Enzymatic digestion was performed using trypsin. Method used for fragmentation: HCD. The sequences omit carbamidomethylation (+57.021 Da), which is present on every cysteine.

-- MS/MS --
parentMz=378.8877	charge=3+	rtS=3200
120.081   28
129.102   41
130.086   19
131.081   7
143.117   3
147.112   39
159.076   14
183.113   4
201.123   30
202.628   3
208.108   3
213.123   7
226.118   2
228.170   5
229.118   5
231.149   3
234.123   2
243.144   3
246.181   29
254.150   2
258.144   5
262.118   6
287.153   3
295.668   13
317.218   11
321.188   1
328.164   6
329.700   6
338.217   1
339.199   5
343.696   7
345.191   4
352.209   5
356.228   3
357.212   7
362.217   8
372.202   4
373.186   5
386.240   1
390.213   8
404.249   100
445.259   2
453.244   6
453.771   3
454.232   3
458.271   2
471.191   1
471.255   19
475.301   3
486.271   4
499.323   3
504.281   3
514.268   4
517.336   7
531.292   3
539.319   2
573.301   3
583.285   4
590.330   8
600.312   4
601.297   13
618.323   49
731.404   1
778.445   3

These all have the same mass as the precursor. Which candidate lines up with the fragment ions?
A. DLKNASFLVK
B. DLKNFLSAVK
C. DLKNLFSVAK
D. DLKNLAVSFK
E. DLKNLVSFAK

Candidate B.

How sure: 0.99
Matched peaks: 404.249 y4, 618.323 b5, 129.102 y1-H2O, 147.112 y1, 201.123 a2, 246.181 y2, 120.081 imm F, 471.255 b4, 130.086 y1-NH3, 159.076 SA internal, 601.297 b5-NH3, 317.218 y3, 390.213 KNF internal, 590.330 a5, 131.081 SA-CO internal, 357.212 b3, 517.336 y5, 262.118 NF internal, 453.244 b4-H2O, 258.144 SAV internal, 229.118 b2, 228.170 y2-H2O, 339.199 b3-H2O, 600.312 b5-H2O, 454.232 b4-NH3, 356.228 LKN internal, 778.445 y7, 243.144 KN internal, 453.771 y8^2, 499.323 y5-H2O, 202.628 y4^2, 445.259 y8-NH3^2, 234.123 NF-CO internal, 731.404 b6, 386.240 y4-H2O